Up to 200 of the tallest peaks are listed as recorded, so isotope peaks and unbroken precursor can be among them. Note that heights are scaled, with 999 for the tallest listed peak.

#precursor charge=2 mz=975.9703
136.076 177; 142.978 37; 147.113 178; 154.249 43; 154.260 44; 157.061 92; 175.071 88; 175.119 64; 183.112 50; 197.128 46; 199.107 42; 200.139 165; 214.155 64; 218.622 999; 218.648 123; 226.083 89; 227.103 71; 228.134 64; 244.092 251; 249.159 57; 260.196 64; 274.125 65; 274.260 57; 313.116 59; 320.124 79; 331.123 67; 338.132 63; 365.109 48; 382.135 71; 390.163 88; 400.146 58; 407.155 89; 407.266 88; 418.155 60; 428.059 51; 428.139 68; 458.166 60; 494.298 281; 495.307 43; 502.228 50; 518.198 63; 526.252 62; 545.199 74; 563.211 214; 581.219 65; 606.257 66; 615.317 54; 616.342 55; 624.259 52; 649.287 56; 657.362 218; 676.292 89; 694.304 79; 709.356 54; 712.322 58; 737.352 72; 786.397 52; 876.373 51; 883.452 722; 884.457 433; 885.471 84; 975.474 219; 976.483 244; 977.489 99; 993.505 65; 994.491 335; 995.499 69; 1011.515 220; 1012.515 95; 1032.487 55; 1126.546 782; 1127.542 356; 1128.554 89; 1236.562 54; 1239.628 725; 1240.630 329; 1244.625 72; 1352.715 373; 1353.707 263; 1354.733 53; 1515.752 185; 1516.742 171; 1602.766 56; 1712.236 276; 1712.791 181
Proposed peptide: SSSSSYLIDQPEYSFLK, 0.99
Theoretical neutral mass: 1949.9258 Da
Explained intensity: 54%
Protein: aldehyde dehydrogenase (NAD(+)) (Aldh7A1, Q8SXQ1)
Residues: 25-41
Protein's organism: Drosophila melanogaster
Cleavage: one end was not made by the enzyme
Stretches of unproven order: S3-Y6
Marked peaks: 136.076 (imm(Y)), 147.113 (y1), 157.061 (b2-H2O), 175.071 (b2), 199.107 (internal PE-CO), 227.103 (internal PE), 244.092 (b3-H2O), 260.196 (y2), 331.123 (b4-H2O), 390.163 (internal PEY), 407.266 (y3), 418.155 (b5-H2O), 494.298 (y4), 581.219 (b6-H2O), 657.362 (y5), 694.304 (b7-H2O), 712.322 (b7), 737.352 (internal PEYSFL), 786.397 (y6), 883.452 (y7), 884.457 (y7 M+1), 993.505 (y8-H2O), 994.491 (y8-NH3), 995.499 (y8-NH3 M+1), 1011.515 (y8), 1012.515 (y8 M+1), 1126.546 (y9), 1127.542 (y9 M+1), 1128.554 (y9 M+2), 1239.628 (y10), 1240.630 (y10 M+1), 1352.715 (y11)

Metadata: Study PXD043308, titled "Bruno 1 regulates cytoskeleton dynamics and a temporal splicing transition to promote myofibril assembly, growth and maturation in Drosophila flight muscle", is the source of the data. Sampled organism(s): Drosophila melanogaster. Conditions of this sample: material: flight muscle. Digest: trypsin. MS2 spectra: HCD, acquired on Q Exactive HF.